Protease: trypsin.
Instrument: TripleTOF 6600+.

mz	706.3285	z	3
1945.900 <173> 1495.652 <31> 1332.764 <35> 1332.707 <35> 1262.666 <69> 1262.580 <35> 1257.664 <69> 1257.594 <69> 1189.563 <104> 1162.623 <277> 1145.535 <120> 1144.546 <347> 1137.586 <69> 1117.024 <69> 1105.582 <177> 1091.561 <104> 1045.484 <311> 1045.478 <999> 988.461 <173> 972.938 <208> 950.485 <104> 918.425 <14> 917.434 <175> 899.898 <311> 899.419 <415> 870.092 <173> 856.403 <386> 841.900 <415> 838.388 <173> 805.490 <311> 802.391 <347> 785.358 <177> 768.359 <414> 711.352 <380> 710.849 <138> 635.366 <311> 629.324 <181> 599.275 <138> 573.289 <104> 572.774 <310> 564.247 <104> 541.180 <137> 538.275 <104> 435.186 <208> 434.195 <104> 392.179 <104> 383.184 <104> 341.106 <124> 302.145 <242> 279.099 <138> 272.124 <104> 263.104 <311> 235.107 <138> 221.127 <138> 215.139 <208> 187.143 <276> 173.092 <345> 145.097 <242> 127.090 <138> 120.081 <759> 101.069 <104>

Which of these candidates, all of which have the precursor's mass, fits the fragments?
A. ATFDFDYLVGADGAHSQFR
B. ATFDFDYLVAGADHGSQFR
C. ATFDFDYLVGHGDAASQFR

A.

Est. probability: 99%
Ion assignments:
Imm-F: 120.081
a2: 145.097
b2: 173.092
int(FD-28): 235.107
int(FD): 263.104
int(DY): 279.099
b3-18: 302.145
int(DYL): 392.179
b4: 435.186
b5-18: 564.247
y11(2+): 572.774
y12(2+): 629.324
y13(2+): 710.849
y14(2+): 768.359
y7-17: 785.358
y7: 802.391
y15(2+): 841.900
y16(2+): 899.419
y8: 917.434
y17(2+): 972.938
y9: 988.461
y10: 1045.484
y11: 1144.546